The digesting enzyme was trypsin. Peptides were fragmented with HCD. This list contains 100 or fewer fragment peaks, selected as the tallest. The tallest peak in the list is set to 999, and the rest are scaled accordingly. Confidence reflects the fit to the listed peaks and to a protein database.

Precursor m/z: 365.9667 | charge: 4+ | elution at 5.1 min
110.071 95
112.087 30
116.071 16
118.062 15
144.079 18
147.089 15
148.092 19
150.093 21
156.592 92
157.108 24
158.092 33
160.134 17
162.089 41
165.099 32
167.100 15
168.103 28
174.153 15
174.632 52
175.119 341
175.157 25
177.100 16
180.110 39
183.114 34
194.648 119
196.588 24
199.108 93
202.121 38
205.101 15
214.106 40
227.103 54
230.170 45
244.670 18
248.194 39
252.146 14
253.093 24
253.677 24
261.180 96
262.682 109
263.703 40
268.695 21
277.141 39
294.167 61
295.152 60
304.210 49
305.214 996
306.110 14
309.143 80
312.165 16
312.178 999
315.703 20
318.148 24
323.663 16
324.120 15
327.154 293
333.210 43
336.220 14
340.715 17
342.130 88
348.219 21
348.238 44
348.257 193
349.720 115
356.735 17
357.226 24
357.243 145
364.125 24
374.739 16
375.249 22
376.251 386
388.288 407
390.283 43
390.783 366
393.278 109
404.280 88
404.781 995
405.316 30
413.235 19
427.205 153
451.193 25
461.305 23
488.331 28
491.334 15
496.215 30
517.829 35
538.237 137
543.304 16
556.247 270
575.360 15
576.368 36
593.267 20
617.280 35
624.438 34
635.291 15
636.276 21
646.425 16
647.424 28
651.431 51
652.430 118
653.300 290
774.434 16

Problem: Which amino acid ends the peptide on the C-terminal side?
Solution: Residue: arginine (R).

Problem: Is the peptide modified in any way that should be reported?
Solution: Yes. Modification entry: a TMTpro tag on the N-terminus and a TMTpro tag on K2.

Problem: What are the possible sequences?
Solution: (tmtpro)-AK(tmtpro)PEDHR
Confidence in the match: firm, 99%

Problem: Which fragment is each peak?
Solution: imm H (110.071) | imm R-NH3 (112.087) | y2^2+ (156.592) | y1-H2O (157.108) | y1-NH3 (158.092) | y1 (175.119) | int. PE-CO (199.108) | y3-H2O^2+ (205.101) | y3^2+ (214.106) | int. PE (227.103) | int. DH (253.093) | y2-H2O (294.167) | y2-NH3 (295.152) | cleaved tag (305.214) | y2 (312.178) | y5-H2O^2+ (318.148) | int. PED-H2O (324.120) | y5^2+ (327.154) | int. PED (342.130) | a1 (348.257) | b1 (376.251) | b2^2+ (404.781) | y3 (427.205) | b4^2+ (517.829) | y4-H2O (538.237) | y6^2+ (543.304) | y4 (556.247) | y5-H2O (635.291) | y5-NH3 (636.276) | y5 (653.300) | int. K(tmtpro)PED (774.434)

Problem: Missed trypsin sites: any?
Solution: Missed sites: 0.

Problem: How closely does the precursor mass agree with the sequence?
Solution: Error -1.1 ppm vs. calculated m/z 365.9671.

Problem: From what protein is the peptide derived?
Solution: Misshapen-like kinase 1 (Mink1, Q9JM52), residues 755 to 761.

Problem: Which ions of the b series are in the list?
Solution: b1, b2 and b4.